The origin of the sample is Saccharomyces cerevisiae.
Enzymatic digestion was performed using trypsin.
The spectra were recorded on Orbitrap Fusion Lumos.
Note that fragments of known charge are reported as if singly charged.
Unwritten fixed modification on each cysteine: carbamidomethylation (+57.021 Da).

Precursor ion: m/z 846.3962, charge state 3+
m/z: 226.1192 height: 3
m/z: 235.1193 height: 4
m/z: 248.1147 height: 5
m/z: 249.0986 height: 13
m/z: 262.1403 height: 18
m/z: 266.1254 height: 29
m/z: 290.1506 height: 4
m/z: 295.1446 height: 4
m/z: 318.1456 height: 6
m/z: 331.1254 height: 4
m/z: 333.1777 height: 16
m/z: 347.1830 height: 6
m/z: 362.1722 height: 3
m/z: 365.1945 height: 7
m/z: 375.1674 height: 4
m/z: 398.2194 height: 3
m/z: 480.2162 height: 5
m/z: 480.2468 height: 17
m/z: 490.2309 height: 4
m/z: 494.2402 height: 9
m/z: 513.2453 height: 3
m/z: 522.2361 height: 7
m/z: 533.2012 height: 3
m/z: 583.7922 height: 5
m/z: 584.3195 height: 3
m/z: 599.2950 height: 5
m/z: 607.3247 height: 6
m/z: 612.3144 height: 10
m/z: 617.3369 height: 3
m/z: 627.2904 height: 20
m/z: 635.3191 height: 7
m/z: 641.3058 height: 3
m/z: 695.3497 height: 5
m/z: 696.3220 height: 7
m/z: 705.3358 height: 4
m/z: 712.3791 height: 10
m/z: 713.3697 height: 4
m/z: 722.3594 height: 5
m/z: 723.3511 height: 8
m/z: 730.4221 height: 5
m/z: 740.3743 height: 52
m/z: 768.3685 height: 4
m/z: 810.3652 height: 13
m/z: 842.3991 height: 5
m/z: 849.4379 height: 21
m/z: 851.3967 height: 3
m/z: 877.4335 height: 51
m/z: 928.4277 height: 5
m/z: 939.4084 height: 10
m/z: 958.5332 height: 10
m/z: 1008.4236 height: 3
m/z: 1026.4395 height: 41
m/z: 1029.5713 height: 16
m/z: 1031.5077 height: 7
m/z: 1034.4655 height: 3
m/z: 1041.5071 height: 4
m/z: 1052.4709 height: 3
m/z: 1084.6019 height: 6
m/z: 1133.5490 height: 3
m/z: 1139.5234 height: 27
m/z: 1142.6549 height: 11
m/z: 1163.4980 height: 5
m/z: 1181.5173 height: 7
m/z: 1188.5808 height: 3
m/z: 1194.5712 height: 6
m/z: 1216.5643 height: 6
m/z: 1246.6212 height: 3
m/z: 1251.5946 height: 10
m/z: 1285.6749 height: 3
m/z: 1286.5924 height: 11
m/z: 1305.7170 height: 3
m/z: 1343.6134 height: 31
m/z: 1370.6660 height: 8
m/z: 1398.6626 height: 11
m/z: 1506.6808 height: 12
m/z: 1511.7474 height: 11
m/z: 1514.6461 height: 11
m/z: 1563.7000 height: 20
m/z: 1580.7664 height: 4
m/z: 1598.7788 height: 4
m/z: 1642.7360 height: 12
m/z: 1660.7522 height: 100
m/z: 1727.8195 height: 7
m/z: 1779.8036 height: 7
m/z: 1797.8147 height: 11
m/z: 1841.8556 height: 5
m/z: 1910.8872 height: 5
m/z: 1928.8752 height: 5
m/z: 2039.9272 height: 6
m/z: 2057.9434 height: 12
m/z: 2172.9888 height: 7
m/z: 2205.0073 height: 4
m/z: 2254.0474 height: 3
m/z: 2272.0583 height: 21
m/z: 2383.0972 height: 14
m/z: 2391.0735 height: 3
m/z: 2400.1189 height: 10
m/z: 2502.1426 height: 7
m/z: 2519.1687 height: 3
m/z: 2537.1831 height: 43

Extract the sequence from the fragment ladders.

A precursor at m/z 846.3962 with charge 3+ means a neutral mass of 2536.167 Da.

Here is the y series, read from the C-terminus and starting from water plus a proton (19.018):
y2 262.1403: +243.1225 = tentatively D + K, or R + S, order unknown
y3 333.1777: +71.0374 = A
y4 480.2468: +147.0691 = F
y6 696.3220: +216.0752 = tentatively D + T, or E + S, order unknown
y7 810.3652: +114.0432 = N
y8 939.4084: +129.0432 = E
y9 1026.4395: +87.0311 = S
y10 1139.5234: +113.0839 = L/I
y11 1286.5924: +147.0690 = F
y12 1343.6134: +57.0210 = G
y13 1506.6808: +163.0674 = Y
y14 1563.7000: +57.0192 = G
y15 1660.7522: +97.0522 = P
y16 1797.8147: +137.0625 = H
y17 1910.8872: +113.0725 = L/I
y19 2172.9888: +262.1016 = tentatively D + F, order unknown
y20 2272.0583: +99.0695 = V
y21 2400.1189: +128.0606 = Q
The gap from the last y ion to the whole peptide (MH+) is 137.06, which corresponds to H

In the b series, reading runs from the N-terminus and begins at a proton (1.007):
b2 266.1254: +265.1181 = tentatively H + Q, order unknown
b3 365.1945: +99.0691 = V
b4 480.2162: +115.0217 = D
b5 627.2904: +147.0742 = F
b6 740.3743: +113.0839 = L/I
b7 877.4335: +137.0592 = H
b9 1031.5077: +154.0742 = tentatively G + P, order unknown
b10 1194.5712: +163.0635 = Y
b11 1251.5946: +57.0234 = G
b12 1398.6626: +147.0680 = F
b13 1511.7474: +113.0848 = L/I
b14 1598.7788: +87.0314 = S
b15 1727.8195: +129.0407 = E
b16 1841.8556: +114.0361 = N
b18 2057.9434: +216.0878 = tentatively D + T, or E + S, order unknown
b19 2205.0073: +147.0639 = F
b 2391.0735: +186.0662 = tentatively W, or A + D, or E + G, order unknown
From the final b ion to the whole peptide (MH+ minus water): 128.09 = K

Joining the ladders at b 2391.0735 and y 262.1403: 115.03 = D

Combined: HQVDFLHPGYGFLSEN[gap 216.0878]FADK. These steps give only the mass of each gap. Leu and Ile weigh the same, so both are written L.

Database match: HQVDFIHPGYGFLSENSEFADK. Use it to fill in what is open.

216.0878 Da is SE, whose residues add up to 216.075.
The whole peptide comes to 2536.166 Da, against 2536.167 measured.

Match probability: 0.99
Fragment matches: [(235.1193, "int HP"), (248.1147, "b2-18"), (249.0986, "b2-17"), (262.1403, "y2"), (266.1254, "b2"), (318.1456, "int PGY"), (331.1254, "int SEN"), (333.1777, "y3"), (347.1830, "b3-18"), (362.1722, "int VDF"), (365.1945, "b3"), (375.1674, "int PGYG"), (398.2194, "int FIH"), (480.2162, "b4"), (480.2468, "y4"), (490.2309, "int QVDF"), (513.2453, "int DFIH"), (522.2361, "int PGYGF"), (599.2950, "a5"), (627.2904, "b5"), (635.3191, "int PGYGFL"), (696.3220, "y6"), (712.3791, "a6"), (722.3594, "b6-18"), (723.3511, "b6-17"), (740.3743, "b6"), (810.3652, "y7"), (849.4379, "a7"), (877.4335, "b7"), (939.4084, "y8"), (1008.4236, "y9-18"), (1026.4395, "y9"), (1031.5077, "b9"), (1139.5234, "y10"), (1194.5712, "b10"), (1251.5946, "b11"), (1286.5924, "y11"), (1343.6134, "y12"), (1370.6660, "a12"), (1398.6626, "b12"), (1506.6808, "y13"), (1511.7474, "b13"), (1563.7000, "y14"), (1580.7664, "b14-18"), (1598.7788, "b14"), (1642.7360, "y15-18"), (1660.7522, "y15"), (1727.8195, "b15"), (1779.8036, "y16-18"), (1797.8147, "y16"), (1841.8556, "b16"), (1910.8872, "y17"), (2039.9272, "b18-18"), (2057.9434, "b18"), (2172.9888, "y19"), (2205.0073, "b19"), (2254.0474, "y20-18"), (2272.0583, "y20"), (2383.0972, "y21-17"), (2391.0735, "b21"), (2400.1189, "y21"), (2537.1831, "precursor")]